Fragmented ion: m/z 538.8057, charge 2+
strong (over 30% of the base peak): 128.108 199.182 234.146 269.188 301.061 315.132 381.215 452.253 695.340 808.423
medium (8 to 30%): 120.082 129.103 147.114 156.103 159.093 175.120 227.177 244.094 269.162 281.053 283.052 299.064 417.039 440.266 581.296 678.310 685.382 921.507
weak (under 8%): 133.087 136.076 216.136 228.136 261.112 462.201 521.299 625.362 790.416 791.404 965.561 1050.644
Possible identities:
- (ac)-ILLNEAFSK: 99%
Modified residues: acetylation on the N-terminus; Theoretical neutral mass: 1075.5914 Da; Mass error: +5.1 ppm; Species: Homo sapiens; Precursor neutral mass: 1075.597 Da
What each peak is: {"120.082": "immonium F", "128.108": "a1", "129.103": "y1-H2O", "147.114": "y1", "156.103": "b1", "199.182": "internal-LL-CO", "216.136": "y2-H2O", "227.177": "internal-LL", "228.136": "internal-LN", "234.146": "y2", "244.094": "internal-NE", "269.188": "b2", "315.132": "internal-NEA", "381.215": "y3", "452.253": "y4", "462.201": "internal-NEAF", "581.296": "y5", "625.362": "b5", "678.310": "y6-NH3", "695.340": "y6", "790.416": "y7-H2O", "791.404": "y7-NH3", "808.423": "y7", "921.507": "y8"}

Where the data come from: Species: Homo sapiens. Protein digestion was performed with trypsin. Peptides were fragmented with HCD.